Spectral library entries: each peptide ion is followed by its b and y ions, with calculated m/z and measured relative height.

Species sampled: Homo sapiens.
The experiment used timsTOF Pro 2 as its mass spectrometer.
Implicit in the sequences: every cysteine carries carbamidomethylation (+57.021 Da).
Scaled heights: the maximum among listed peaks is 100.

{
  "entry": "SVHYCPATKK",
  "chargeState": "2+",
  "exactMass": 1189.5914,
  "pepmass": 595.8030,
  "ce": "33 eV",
  "msms": [[324.167, 52, "b(3)"], [447.293, 44, "y(4)"], [544.345, 23, "y(5)"], [704.376, 79, "y(6)"], [815.350, 23, "b(7)"], [867.439, 21, "y(7)"], [1004.498, 100, "y(8)"]]
}

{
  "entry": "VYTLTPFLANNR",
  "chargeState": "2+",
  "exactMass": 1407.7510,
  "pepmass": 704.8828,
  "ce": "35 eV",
  "msms": [[263.139, 34, "b(2)"], [364.187, 56, "b(3)"], [403.205, 35, "y(3)"], [474.242, 38, "y(4)"], [578.318, 21, "b(5)"], [587.326, 31, "y(5)"], [675.371, 8, "b(6)"], [734.394, 7, "y(6)"], [831.447, 100, "y(7)"], [932.495, 24, "y(8)"], [935.524, 20, "b(8)"], [1045.579, 15, "y(9)"], [1146.627, 8, "y(10)"]]
}

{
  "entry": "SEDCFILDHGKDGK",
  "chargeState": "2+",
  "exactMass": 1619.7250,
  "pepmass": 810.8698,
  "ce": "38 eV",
  "msms": [[332.109, 62, "b(3)"], [447.256, 69, "y(4)"], [492.139, 57, "b(4)"], [504.278, 63, "y(5)"], [639.208, 25, "b(5)"], [641.337, 100, "y(6)"], [756.363, 25, "y(7)"], [869.448, 33, "y(8)"], [980.403, 11, "b(8)"], [982.532, 12, "y(9)"], [1129.600, 26, "y(10)"], [1289.631, 43, "y(11)"], [1417.605, 12, "b(12)"]]
}

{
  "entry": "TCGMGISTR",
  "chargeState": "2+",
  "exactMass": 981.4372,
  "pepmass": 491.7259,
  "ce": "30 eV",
  "msms": [[262.086, 5, "b(2)"], [319.107, 24, "b(3)"], [363.199, 14, "y(3)"], [476.283, 5, "y(4)"], [533.304, 75, "y(5)"], [664.345, 17, "y(6)"], [721.366, 100, "y(7)"], [881.397, 10, "y(8)"]]
}

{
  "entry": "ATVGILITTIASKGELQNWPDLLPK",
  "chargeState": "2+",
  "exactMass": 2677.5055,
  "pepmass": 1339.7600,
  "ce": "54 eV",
  "msms": [[244.166, 100, "y(2)"], [442.266, 46, "b(5)"], [682.413, 52, "y(6)"], [982.536, 23, "y(8)"], [1054.651, 88, "b(11)"], [1568.926, 23, "b(16)"]]
}

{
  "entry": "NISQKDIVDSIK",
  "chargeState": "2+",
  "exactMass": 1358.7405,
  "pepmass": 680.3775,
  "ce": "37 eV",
  "msms": [[347.229, 10, "y(3)"], [443.225, 100, "b(4)"], [462.256, 21, "y(4)"], [561.324, 10, "y(5)"], [571.320, 31, "b(5)"], [674.408, 21, "y(6)"], [686.347, 56, "b(6)"], [789.435, 62, "y(7)"], [799.431, 11, "b(7)"], [898.499, 32, "b(8)"], [917.530, 20, "y(8)"], [1013.526, 9, "b(9)"], [1132.621, 39, "y(10)"]]
}

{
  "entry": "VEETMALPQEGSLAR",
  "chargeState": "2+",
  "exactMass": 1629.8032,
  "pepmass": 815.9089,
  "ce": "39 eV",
  "msms": [[246.156, 74, "y(2)"], [358.161, 48, "b(3)"], [459.209, 47, "b(4)"], [503.294, 25, "y(5)"], [590.249, 57, "b(5)"], [632.336, 28, "y(6)"], [661.286, 29, "b(6)"], [857.448, 43, "y(8)"], [970.532, 100, "y(9)"], [1041.569, 10, "y(10)"], [1172.609, 34, "y(11)"], [1273.657, 11, "y(12)"], [1402.699, 37, "y(13)"]]
}

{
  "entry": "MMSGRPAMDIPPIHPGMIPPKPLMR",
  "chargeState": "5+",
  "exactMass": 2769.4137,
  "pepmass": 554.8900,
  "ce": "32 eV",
  "msms": [[516.296, 35, "y(4)"], [644.391, 44, "y(5)"], [741.444, 49, "y(6)"], [838.497, 64, "y(7)"], [840.976, 38, "y(15)^2"], [844.907, 17, "b(16)^2"], [977.400, 100, "b(9)"], [1082.621, 39, "y(9)"], [1236.696, 49, "y(11)"], [1397.674, 24, "b(13)"]]
}

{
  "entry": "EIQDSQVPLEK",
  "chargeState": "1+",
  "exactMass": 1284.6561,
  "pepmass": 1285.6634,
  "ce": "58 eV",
  "msms": [[276.155, 54, "y(2)"], [389.239, 32, "y(3)"], [486.292, 100, "y(4)"], [585.361, 29, "y(5)"], [701.310, 34, "b(6)"], [800.378, 50, "b(7)"], [800.451, 43, "y(7)"], [1010.515, 10, "b(9)"], [1139.558, 45, "b(10)"]]
}

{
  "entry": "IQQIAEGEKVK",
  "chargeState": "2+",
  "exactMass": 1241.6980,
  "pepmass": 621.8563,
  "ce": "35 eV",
  "msms": [[242.150, 25, "b(2)"], [370.208, 100, "b(3)"], [374.276, 8, "y(3)"], [503.319, 59, "y(4)"], [554.330, 30, "b(5)"], [560.340, 58, "y(5)"], [689.383, 10, "y(6)"], [740.394, 17, "b(7)"], [760.420, 67, "y(7)"], [873.504, 73, "y(8)"], [1001.563, 55, "y(9)"], [1096.600, 20, "b(10)"], [1129.621, 9, "y(10)"]]
}

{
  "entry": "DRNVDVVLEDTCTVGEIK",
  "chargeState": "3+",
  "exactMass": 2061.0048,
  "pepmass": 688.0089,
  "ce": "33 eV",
  "msms": [[386.178, 75, "b(3)"], [389.239, 41, "y(3)"], [446.261, 12, "y(4)"], [545.329, 10, "y(5)"], [600.274, 49, "b(5)"], [628.810, 25, "b(11)^2"], [646.377, 62, "y(6)"], [699.342, 100, "b(6)"], [798.410, 32, "b(7)"], [806.408, 42, "y(7)"], [907.455, 10, "y(8)"], [911.495, 22, "b(8)"], [1022.482, 13, "y(9)"], [1040.537, 22, "b(9)"], [1151.525, 30, "y(10)"], [1155.564, 25, "b(10)"], [1264.609, 10, "y(11)"], [1517.690, 55, "b(13)"]]
}

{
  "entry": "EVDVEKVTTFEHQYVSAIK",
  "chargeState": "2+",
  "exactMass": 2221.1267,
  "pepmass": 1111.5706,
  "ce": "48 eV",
  "msms": [[418.266, 69, "y(4)"], [443.214, 39, "b(4)"], [572.256, 28, "b(5)"], [700.351, 69, "b(6)"], [799.420, 31, "b(7)"], [1221.626, 31, "y(10)"], [1522.790, 100, "y(13)"], [1650.885, 58, "y(14)"]]
}

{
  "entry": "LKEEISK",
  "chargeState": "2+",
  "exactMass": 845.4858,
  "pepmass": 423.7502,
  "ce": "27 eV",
  "msms": [[234.145, 65, "y(2)"], [347.229, 44, "y(3)"], [371.229, 22, "b(3)"], [476.271, 61, "y(4)"], [500.271, 40, "b(4)"], [605.314, 100, "y(5)"], [613.356, 4, "b(5)"], [700.388, 15, "b(6)"], [733.409, 46, "y(6)"]]
}